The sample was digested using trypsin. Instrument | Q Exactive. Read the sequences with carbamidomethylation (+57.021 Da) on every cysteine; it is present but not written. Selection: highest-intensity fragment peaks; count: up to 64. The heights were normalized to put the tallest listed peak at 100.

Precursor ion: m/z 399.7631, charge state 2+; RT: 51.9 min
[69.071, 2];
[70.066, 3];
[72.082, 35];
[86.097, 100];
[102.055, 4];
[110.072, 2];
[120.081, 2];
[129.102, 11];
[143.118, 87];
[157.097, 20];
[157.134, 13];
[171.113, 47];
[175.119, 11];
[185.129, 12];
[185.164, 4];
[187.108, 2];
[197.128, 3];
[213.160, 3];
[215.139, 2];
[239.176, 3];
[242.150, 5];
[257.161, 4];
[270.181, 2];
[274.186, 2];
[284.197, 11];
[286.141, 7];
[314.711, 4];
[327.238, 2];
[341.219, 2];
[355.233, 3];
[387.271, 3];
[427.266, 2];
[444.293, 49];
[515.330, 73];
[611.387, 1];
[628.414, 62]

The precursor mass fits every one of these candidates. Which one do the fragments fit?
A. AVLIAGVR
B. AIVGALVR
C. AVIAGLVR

AVIAGLVR, choice C. Matched b and y ions per candidate: 7 for A, 7 for B and 10 for C.

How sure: confident
Matched peaks: immonium L/I 86.097; a2 143.118; y5 515.330; y6 628.414; y4 444.293; b2 171.113; immonium V 72.082; IA-CO internal 157.134; IA internal 185.129; y1 175.119; b3 284.197; IAG internal 242.150; VI-CO internal 185.164; y6^2 314.711; y2-NH3 257.161; y3 387.271; VI internal 213.160; b4 355.233; y2 274.186; VIAG internal 341.219; y4-NH3 427.266; a4 327.238; GLV internal 270.181; y6-NH3 611.387